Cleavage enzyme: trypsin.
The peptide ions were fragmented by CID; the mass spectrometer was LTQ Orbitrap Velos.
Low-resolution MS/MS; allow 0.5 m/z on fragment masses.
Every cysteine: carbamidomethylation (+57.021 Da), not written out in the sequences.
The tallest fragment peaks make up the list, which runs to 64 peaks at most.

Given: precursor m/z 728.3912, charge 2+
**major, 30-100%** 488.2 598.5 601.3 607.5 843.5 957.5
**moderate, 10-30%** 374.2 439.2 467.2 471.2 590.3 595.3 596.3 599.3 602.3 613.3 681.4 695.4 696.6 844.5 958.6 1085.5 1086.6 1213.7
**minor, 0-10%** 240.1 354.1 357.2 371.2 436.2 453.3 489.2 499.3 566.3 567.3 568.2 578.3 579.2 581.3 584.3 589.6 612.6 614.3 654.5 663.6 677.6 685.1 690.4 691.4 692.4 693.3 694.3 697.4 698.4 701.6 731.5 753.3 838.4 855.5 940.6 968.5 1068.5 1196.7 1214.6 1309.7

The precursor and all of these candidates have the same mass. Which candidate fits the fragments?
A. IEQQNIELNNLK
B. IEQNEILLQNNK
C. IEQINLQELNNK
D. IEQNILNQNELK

Answer: A
b and y ion matches: 15 for A, 6 for B, 8 for C and 7 for D.

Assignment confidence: confident
Matched peaks:
b3-17	354.1
y3-17	357.2
b3	371.2
y3	374.2
a4 or y4-17	471.2
y4	488.2
y4 M+1	489.2
b4	499.3
y5-17	584.3
b5-18	595.3
b5-17	596.3
y10-18^2	598.5
y5	601.3
y5 M+1	602.3
y10^2	607.5
b5	613.3
b5 M+1	614.3
a6	698.4
b7-17	838.4
y7	843.5
y7 M+1	844.5
b7	855.5
y8	957.5
y8 M+1	958.6
b8	968.5
y9-17	1068.5
y9	1085.5
y9 M+1	1086.6
b10	1196.7
y10	1213.7
y10 M+1	1214.6
b11	1309.7